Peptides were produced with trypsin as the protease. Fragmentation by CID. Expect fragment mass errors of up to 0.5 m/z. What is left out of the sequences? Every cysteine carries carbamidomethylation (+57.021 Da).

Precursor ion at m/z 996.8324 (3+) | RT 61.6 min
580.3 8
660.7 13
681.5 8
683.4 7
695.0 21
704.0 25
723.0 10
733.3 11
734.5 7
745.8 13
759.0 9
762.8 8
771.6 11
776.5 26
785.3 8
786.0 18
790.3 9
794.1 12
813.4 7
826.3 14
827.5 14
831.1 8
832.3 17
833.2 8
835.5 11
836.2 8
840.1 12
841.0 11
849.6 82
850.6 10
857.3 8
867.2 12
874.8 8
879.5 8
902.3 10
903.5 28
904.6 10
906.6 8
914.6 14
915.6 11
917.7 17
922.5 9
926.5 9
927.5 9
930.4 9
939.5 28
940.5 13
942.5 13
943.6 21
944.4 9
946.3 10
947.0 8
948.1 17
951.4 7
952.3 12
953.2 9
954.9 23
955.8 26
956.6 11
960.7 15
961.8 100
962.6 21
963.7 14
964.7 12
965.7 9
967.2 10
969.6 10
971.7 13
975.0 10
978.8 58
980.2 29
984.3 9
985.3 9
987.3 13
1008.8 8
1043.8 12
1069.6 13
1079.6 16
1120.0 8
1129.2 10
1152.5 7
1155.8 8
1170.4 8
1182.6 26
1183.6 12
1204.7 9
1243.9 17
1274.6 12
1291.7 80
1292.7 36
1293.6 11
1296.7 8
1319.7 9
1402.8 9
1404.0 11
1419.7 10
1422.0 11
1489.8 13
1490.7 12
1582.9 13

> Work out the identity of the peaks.
704.0 b11++, 733.3 y6, 785.3 b12++, 835.5 y14++, 849.6 b13++, 903.5 y8, 904.6 y8 iso1, 922.5 b7-NH3, 939.5 b7, 940.5 b7 iso1, 961.8 b15++, 1043.8 b16++, 1182.6 b9, 1183.6 b9 iso1, 1274.6 y11-NH3, 1291.7 y11, 1292.7 y11 iso1, 1319.7 b10, 1419.7 y12

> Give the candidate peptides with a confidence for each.
#1 RLEQWLIENHSYQPQYAVTELNEK: confident, 99%

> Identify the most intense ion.
Ion b15++ is the peak at m/z 961.8: the first 15 residues (RLEQWLIENHSYQPQ), charge 2+.

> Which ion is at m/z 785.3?
Identity of m/z 785.3: b12++ - the first 12 residues (RLEQWLIENHSY), charge 2+.